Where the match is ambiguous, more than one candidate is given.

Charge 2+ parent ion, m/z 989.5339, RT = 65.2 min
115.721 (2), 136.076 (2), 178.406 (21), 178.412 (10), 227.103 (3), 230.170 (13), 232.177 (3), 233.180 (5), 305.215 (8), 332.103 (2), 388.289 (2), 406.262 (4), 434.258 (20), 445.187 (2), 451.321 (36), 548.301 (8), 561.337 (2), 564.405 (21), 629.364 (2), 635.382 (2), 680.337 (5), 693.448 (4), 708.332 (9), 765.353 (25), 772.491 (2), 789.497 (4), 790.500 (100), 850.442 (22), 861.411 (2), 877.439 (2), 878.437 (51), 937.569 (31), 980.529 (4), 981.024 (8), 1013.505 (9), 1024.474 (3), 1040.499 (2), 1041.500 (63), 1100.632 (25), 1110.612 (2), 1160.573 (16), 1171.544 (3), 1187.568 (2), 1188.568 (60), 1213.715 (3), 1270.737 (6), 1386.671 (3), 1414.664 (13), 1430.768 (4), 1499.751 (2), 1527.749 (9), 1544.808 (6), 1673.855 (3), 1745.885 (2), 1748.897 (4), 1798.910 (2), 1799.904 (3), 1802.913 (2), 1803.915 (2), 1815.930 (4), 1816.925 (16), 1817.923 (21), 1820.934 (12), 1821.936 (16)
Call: (tmtpro)-ENC(cam)GIYFPEIK(tmtpro)
Estimated confidence: 99%
Modified residues: a TMTpro tag on the N-terminus, carbamidomethylation on C3 and a TMTpro tag on K11
Molecular formula: C78[13C]14H142N16[15N]4O25S
Error: +0.3 ppm
Backbone bonds with an ion: 10 of 10
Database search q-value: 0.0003
Peak labels: 451.321 y1; 564.405 y2; 693.448 y3; 790.500 y4; 937.569 y5; 1100.632 y6; 1213.715 y7; 1270.737 y8; 1430.768 y9; 1544.808 y10; 434.258 b1; 548.301 b2; 708.332 b3; 765.353 b4; 878.437 b5; 1041.500 b6; 1188.568 b7; 1414.664 b9; 1527.749 b10; 772.491 y4-H2O; 861.411 b5-NH3; 1024.474 b6-NH3; 1171.544 b7-NH3; 406.262 a1; 680.337 a3; 850.442 a5; 1013.505 a6; 1160.573 a7; 1386.671 a9; 1499.751 a10; 980.529 parent-H2O++; 981.024 parent-NH3++; 227.103 internal PE; 332.103 internal NC(cam)G; 445.187 internal NC(cam)GI; 136.076 imm Y; 305.215 cleaved tag

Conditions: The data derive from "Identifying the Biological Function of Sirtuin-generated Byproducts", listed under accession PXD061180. This sample is of Homo sapiens origin. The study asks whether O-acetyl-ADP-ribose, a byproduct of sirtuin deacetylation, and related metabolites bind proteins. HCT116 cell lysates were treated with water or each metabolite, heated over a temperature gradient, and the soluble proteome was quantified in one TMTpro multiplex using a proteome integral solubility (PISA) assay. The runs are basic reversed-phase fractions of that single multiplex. The sample: strain: HCT116; material: cell lysate; extract: soluble fraction after 48-58 °C heat gradient; multiplexed treatments: water control, O-acetyl-ADP-ribose, ADP-ribose, nicotinamide, NAD, AMP (1 mM each). Enzyme used for proteolysis: trypsin. Instrument: Orbitrap Fusion Lumos; fragmentation: HCD.